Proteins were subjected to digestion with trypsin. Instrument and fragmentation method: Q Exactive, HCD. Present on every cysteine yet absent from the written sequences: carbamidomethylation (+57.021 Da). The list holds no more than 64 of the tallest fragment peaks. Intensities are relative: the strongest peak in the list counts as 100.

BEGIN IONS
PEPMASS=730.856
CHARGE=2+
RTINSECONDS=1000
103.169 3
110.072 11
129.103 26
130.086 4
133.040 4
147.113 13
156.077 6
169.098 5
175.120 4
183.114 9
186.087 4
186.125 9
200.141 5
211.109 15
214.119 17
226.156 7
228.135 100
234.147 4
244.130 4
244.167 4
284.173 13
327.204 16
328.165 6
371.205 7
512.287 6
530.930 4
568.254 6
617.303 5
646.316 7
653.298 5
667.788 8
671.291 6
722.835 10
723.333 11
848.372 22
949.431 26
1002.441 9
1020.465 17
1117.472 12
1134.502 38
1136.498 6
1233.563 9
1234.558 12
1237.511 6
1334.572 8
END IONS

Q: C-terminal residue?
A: That is lysine (K).

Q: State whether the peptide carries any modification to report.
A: None.

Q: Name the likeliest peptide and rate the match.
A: LNVNATDSSTSSHK, probability 0.99

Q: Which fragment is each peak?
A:
228.135	b(2)
1134.502	y(11)
949.431	y(9)
129.103	y(1)-H2O
848.372	y(8)
1020.465	y(10)
214.119	int(NV)
327.204	b(3)
211.109	b(2)-NH3
284.173	y(2)
147.113	y(1)
1117.472	y(11)-NH3
1234.558	y(12) M+1
110.072	imm H
186.125	int(NV-CO)
1002.441	y(10)-H2O
1233.563	y(12)
371.205	y(3)
646.316	y(6)
328.165	int(NVN)
512.287	b(5)
200.141	a(2)
186.087	int(NA)
130.086	y(1)-NH3

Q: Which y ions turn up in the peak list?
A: y1, y2, y3, y6, y8, y9, y10, y11 and y12.

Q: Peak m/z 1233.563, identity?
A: m/z 1233.563 is assigned as y(12), that is, the last 12 residues (VNATDSSTSSHK), charge 1+.

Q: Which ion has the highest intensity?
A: m/z 228.135 = b(2); the first 2 residues (LN), charge 1+.

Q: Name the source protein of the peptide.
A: General transcription factor IIH subunit 1 (Gtf2h1, Q9DBA9), residues 147 to 160.